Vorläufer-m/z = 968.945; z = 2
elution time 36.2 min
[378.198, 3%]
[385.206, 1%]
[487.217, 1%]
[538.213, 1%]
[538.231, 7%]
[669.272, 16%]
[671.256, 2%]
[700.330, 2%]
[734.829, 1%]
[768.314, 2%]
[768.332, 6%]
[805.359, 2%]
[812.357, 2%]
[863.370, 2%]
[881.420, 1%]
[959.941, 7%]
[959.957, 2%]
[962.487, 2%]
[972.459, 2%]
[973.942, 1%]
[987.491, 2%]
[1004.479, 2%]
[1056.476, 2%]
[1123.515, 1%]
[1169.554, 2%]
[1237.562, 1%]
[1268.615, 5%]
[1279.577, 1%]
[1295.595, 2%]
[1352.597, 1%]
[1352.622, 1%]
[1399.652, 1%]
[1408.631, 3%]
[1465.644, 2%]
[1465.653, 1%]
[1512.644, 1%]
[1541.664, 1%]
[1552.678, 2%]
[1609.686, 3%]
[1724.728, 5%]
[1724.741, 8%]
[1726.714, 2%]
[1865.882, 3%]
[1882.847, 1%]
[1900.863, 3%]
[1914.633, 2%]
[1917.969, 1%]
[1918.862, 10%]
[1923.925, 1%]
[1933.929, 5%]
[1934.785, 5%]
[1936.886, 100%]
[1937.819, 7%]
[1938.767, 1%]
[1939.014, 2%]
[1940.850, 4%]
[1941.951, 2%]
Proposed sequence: IVDGSGGGGGGNQLVMC[Carbamidomethyl]GSSK
ID confidence: 99%
Other possibilities: n/a
Theoretical neutral mass: 1935.8779 Da | Intensity explained: 66% | Source protein: Fibrobacter succinogenes major paralogous domain-containing protein (D1632_03365, A0A3M7LE72) | Taxon: Chryseobacterium nematophagum | Measured neutral mass: 1935.875 Da
Annotated peaks: 378.198 y4 | 538.231 y5 | 669.272 y6 | 768.332 y7 | 881.420 y8 | 1123.515 y10 | 1237.562 y12 | 1408.631 y15 | 1465.653 y16 | 1552.678 y17 | 1609.686 y18 | 805.359 y18++ | 1724.728 y19 | 385.206 b4 | 700.330 b9 | 1056.476 b13 | 1169.554 b14 | 1268.615 b15 | 1399.652 b16 | 1541.664 b17-H2O | 959.941 p-H2O++ | 1936.886 p

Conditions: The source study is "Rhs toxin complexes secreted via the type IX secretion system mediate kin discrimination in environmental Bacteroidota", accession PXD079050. Species of origin: Chryseobacterium nematophagum. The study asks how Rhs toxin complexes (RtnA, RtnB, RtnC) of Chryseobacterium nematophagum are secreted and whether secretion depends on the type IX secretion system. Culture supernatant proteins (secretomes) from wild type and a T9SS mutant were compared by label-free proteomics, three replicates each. Overnight culture supernatants were filtered and proteins precipitated with TCA, then digested with trypsin by FASP. Peptides were run by nanoLC on a C18 Aurora column coupled to a timsTOF HT in DDA-PASEF mode. The sample: material: culture supernatant (secreted proteins); genotype: wild type; time: overnight culture; extract: TCA precipitation. Digestion of the proteins employed trypsin. The spectra were recorded on timsTOF HT.